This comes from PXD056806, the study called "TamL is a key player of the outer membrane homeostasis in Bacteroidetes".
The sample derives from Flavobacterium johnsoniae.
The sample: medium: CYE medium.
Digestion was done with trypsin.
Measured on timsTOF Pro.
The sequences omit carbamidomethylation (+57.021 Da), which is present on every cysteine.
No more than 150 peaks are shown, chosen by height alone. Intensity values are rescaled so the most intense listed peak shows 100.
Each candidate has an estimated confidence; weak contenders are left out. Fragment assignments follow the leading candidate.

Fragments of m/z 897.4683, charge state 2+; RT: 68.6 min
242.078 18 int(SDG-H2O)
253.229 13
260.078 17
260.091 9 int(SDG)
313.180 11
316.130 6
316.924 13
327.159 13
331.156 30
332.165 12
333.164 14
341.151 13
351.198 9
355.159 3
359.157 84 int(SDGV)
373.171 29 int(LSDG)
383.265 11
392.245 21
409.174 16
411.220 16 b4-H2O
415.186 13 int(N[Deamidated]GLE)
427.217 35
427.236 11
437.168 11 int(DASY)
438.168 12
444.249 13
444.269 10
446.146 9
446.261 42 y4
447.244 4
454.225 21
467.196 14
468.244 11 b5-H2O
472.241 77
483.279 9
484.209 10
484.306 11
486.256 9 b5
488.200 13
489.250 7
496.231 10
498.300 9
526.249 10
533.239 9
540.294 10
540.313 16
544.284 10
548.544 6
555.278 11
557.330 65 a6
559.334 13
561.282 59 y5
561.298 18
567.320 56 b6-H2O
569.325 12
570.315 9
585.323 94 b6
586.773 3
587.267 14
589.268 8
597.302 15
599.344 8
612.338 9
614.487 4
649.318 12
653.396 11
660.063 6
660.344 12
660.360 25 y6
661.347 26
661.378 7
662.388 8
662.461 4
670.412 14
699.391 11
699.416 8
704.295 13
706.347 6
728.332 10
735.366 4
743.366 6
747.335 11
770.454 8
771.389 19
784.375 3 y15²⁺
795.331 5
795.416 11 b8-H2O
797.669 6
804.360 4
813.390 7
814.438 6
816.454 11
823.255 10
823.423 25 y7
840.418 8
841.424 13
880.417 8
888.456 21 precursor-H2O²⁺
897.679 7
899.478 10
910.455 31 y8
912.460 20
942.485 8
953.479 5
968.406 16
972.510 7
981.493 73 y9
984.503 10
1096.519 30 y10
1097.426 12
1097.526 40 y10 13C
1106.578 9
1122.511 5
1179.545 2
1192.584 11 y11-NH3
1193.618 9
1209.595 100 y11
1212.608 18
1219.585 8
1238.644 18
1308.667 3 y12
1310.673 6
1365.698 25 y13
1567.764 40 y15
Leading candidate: LLSDGVIDASYVN[Deamidated]GLEK
Match probability: 99%
Could also be: nothing close
Elemental formula: C79H128N18O29; Matched intensity: 46%; Bonds covered: 11 of 16; Neutral mass: 1792.922 Da